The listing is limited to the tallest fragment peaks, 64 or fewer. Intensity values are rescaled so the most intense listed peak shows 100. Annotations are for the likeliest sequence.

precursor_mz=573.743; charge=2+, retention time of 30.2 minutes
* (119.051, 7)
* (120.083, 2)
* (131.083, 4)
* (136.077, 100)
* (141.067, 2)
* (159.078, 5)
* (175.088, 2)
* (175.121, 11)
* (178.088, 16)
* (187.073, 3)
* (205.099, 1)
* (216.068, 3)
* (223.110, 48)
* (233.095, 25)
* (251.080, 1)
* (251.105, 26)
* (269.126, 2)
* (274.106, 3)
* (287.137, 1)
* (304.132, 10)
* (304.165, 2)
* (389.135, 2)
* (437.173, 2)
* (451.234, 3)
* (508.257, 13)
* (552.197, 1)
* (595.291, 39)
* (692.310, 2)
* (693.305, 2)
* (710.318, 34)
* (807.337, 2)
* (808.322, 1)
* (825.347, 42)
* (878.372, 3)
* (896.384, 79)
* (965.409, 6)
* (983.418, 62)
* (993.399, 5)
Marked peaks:
* 175.121 = y1
* 304.165 = y2
* 451.234 = y3
* 508.257 = y4
* 595.291 = y5
* 710.318 = y6
* 825.347 = y7
* 896.384 = y8
* 983.418 = y9
* 251.105 = b2
* 437.173 = b4
* 552.197 = b5
* 287.137 = y2-NH3
* 692.310 = y6-H2O
* 807.337 = y7-H2O
* 808.322 = y7-NH3
* 878.372 = y8-H2O
* 965.409 = y9-H2O
* 233.095 = b2-H2O
* 304.132 = b3-H2O
* 223.110 = a2
* 131.083 = internal SA-CO
* 141.067 = internal SA-H2O
* 159.078 = internal SA
* 187.073 = internal AD
* 205.099 = internal GF
* 274.106 = internal SAD
* 389.135 = internal SADD
* 120.083 = imm F
* 136.077 = imm Y
Sequence: YSADDSGFER
Confidence: near certain
Close rivals: -
Mods: none
Elemental formula: C48H67N13O20
Backbone bonds with an ion: 9 of 9
Protein: Interleukin-17 receptor C (IL17RC, Q8NAC3)
Protein positions: 590-599
Taxon: Homo sapiens
Precursor neutral mass: 1145.471 Da
Residues the ladder does not order: none

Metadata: The origin of the sample is Homo sapiens. Frag. method: HCD.